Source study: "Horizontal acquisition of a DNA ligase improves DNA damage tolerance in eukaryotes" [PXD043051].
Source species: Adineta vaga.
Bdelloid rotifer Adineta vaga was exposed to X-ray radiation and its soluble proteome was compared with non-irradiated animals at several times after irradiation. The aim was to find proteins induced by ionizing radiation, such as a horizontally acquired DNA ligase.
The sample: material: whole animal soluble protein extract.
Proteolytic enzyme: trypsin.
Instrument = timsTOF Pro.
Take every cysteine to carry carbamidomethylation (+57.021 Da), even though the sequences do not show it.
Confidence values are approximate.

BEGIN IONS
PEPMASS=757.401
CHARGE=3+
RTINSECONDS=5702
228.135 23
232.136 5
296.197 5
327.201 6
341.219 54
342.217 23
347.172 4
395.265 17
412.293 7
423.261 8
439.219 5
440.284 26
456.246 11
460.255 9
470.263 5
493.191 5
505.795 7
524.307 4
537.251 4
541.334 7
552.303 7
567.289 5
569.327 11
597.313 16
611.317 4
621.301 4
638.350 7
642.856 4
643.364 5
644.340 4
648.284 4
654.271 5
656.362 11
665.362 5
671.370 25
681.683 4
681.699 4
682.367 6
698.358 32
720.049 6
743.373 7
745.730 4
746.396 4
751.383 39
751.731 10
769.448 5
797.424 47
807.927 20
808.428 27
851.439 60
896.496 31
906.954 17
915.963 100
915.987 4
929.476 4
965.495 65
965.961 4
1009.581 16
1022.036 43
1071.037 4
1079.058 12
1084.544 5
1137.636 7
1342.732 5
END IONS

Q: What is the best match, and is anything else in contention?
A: INLVESLCGFQLVVTHLDGR
Confidence: 99%

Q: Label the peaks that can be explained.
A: b2 228.14, internal NLV 327.20, b3 341.22, y3 347.17, a4 412.29, b4-NH3 423.26, b4 440.28, internal NLVE 456.25, y4 460.26, a5 541.33, b5-NH3 552.30, b5 569.33, y5 597.31, b6-H2O 638.35, y11 2+ 642.86, y11 2+ 13C 643.36, b6 656.36, y12 2+ 671.37, y18 3+ 681.70, y6 698.36, y13 2+ 751.38, precursor-NH3 3+ 751.73, b7 769.45, y7 797.42, y14 2+ 807.93, y14 2+ 13C 808.43, y15 2+ 851.44, y8 896.50, y16-H2O 2+ 906.95, y16 2+ 915.96, b8 929.48, y17 2+ 965.50, y9 1009.58, y18 2+ 1022.04, y19 2+ 1079.06, y10 1137.64